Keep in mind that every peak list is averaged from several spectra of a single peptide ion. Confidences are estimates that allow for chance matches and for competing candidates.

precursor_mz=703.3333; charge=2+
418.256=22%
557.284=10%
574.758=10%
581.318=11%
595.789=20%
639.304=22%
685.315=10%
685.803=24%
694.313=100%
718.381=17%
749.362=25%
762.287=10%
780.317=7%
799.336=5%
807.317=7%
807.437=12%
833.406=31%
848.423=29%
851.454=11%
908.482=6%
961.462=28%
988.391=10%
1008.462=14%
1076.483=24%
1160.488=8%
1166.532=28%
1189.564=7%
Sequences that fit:
- ESLDQDHYGLTK (99%)
Mods: none
Calculated mass: 1404.6521 Da
Share of listed intensity explained: 51%
Bonds covered: 7 of 11
Taxon: Zea mays
Ions assigned: 418.256: y4; 581.318: y5; 694.313: precursor-H2O^2; 718.381: y6; 807.317: b7-H2O; 833.406: y7; 961.462: y8; 988.391: b8; 1076.483: y9; 1189.564: y10

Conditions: organism=Zea mays. Fragmentation method: CID.